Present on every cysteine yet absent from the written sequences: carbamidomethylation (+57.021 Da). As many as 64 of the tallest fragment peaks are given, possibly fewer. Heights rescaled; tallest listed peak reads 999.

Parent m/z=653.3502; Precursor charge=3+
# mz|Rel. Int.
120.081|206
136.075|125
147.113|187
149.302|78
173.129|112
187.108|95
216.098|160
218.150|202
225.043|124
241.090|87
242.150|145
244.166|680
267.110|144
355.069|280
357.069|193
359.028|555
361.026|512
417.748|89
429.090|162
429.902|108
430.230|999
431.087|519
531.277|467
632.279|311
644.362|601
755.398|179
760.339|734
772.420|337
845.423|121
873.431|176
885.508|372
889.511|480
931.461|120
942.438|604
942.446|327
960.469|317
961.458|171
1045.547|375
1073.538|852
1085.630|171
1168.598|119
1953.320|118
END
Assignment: RQSMEQLSLIQITPDAK
Estimated probability: 99%
Also possible: none found
Theoretical neutral mass: 1957.0303 Da
Precursor mass error: -0.8 ppm
Bond coverage: 11 of 16
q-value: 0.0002
Explained peaks:
  147.113 y1+
  218.150 y2+
  430.230 y4+
  531.277 y5+
  644.362 y6+
  772.420 y7+
  885.508 y8+
  1085.630 y10+
  632.279 b5+
  760.339 b6+
  873.431 b7+
  960.469 b8+
  1073.538 b9+
  755.398 y7-NH3+
  942.446 b8-H2O+
  1045.547 a9+
  216.098 int QS
  242.150 int QL

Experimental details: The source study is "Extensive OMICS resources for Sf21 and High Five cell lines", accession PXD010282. The study's record names Spodoptera frugiperda and Trichoplusia ni. Recorded for this sample: strain: High Five; material: cells; extract: tryptic peptides, high pH reversed-phase prefractionated; method: MaxQuant Andromeda peak list, HCD FTMS. Proteins were proteolysed with trypsin. Processing: isotope clusters collapsed and converted to charge 1; other peaks left as measured.